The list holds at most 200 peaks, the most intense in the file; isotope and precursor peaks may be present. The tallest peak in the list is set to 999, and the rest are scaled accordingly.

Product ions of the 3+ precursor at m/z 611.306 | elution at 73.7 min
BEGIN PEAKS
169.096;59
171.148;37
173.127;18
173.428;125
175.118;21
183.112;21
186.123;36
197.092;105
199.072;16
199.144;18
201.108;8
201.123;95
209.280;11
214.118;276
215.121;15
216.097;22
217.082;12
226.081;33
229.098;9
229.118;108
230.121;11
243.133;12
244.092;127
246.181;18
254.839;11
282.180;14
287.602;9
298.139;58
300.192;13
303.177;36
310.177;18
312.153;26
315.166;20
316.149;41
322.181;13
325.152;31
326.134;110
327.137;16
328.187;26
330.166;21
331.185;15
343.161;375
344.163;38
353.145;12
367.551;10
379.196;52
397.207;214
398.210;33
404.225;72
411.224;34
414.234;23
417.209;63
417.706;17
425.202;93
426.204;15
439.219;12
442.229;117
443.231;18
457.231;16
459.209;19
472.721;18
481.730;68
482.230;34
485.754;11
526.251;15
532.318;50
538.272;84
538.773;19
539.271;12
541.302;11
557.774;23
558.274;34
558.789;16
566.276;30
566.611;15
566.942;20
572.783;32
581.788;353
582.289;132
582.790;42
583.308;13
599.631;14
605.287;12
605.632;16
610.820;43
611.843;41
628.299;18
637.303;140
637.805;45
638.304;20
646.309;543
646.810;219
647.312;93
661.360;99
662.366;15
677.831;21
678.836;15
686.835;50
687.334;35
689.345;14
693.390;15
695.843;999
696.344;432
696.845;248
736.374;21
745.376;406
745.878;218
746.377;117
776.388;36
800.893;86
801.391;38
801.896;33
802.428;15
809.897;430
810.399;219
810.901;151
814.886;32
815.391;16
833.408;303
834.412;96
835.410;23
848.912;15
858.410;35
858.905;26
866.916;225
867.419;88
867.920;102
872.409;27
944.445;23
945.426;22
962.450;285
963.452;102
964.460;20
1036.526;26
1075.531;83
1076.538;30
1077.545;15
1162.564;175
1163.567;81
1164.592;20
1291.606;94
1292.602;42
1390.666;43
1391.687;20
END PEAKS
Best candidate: VNEVVESLEGDEKTGAR
Estimated probability: 0.99
Modifications: none; Elemental formula: C75H126N22O31; Calculated monoisotopic mass: 1830.8959 Da; Share of listed intensity explained: 89%; Source protein: Chaperonin GroEL (groL, C0CXN0); Location: 424-440; Order taken from the database: G15-A16
Fragment ions:
* 171.148 = internal VV-CO
* 173.127 = internal SL-CO
* 175.118 = y1+
* 183.112 = internal SL-H2O
* 186.123 = a2+
* 197.092 = b2-NH3+
* 199.072 = internal ES-H2O
* 199.144 = internal VV
* 201.123 = internal SL
* 214.118 = b2+
* 215.121 = b2+ isotope
* 216.097 = internal NE-CO
* 217.082 = internal ES
* 226.081 = internal NE-H2O
* 229.118 = internal EV
* 230.121 = internal EV isotope
* 243.133 = internal LE
* 244.092 = internal NE
* 298.139 = internal VES-H2O
* 303.177 = y3+
* 310.177 = internal EVV-H2O
* 312.153 = internal ESL-H2O
* 315.166 = a3+
* 316.149 = internal VES
* 322.181 = y6-H2O++
* 325.152 = b3-H2O+
* 326.134 = b3-NH3+
* 327.137 = b3-NH3+ isotope
* 328.187 = internal EVV
* 330.166 = internal ESL
* 331.185 = y6++
* 343.161 = b3+
* 344.163 = b3+ isotope
* 404.225 = y4+
* 414.234 = a4+
* 417.209 = y8++
* 425.202 = b4-NH3+
* 426.204 = b4-NH3+ isotope
* 442.229 = b4+
* 443.231 = b4+ isotope
* 457.231 = internal EVVE
* 459.209 = internal ESLE
* 472.721 = y9-H2O++
* 481.730 = y9++
* 482.230 = y9++ isotope
* 532.318 = y5+
* 538.272 = y10++
* 538.773 = y10++ isotope
* 539.271 = y10++ 2nd isotope
* 572.783 = y11-H2O++
* 581.788 = y11++
* 582.289 = y11++ isotope
* 582.790 = y11++ 2nd isotope
* 605.632 = parent-NH3+++
* 637.303 = y12-H2O++
* 637.805 = y12-H2O++ isotope
* 638.304 = y12-H2O++ 2nd isotope
* 646.309 = y12++
* 646.810 = y12++ isotope
* 647.312 = y12++ 2nd isotope
* 661.360 = y6+
* 662.366 = y6+ isotope
* 686.835 = y13-H2O++
* 687.334 = y13-H2O++ isotope
* 695.843 = y13++
* 696.344 = y13++ isotope
* 696.845 = y13++ 2nd isotope
* 736.374 = y14-H2O++
* 745.376 = y14++
* 745.878 = y14++ isotope
* 746.377 = y14++ 2nd isotope
* 776.388 = y7+
* 800.893 = y15-H2O++
* 801.391 = y15-H2O++ isotope
* 801.896 = y15-H2O++ 2nd isotope
* 809.897 = y15++
* 810.399 = y15++ isotope
* 810.901 = y15++ 2nd isotope
* 833.408 = y8+
* 834.412 = y8+ isotope
* 835.410 = y8+ 2nd isotope
* 858.410 = y16-NH3++
* 858.905 = y16-NH3++ isotope
* 866.916 = y16++
* 867.419 = y16++ isotope
* 867.920 = y16++ 2nd isotope
* 944.445 = y9-H2O+
* 945.426 = y9-NH3+
* 962.450 = y9+
* 963.452 = y9+ isotope
* 964.460 = y9+ 2nd isotope
* 1075.531 = y10+
* 1076.538 = y10+ isotope
* 1077.545 = y10+ 2nd isotope
* 1162.564 = y11+
* 1163.567 = y11+ isotope
* 1291.606 = y12+
* 1292.602 = y12+ isotope
* 1390.666 = y13+

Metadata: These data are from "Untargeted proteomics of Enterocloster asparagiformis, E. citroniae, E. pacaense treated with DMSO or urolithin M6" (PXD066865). Experimental condition: material: cell lysate; treatment: vehicle (DMSO); time: 4 h. The proteins were cleaved with trypsin. Acquisition was done on Orbitrap Fusion.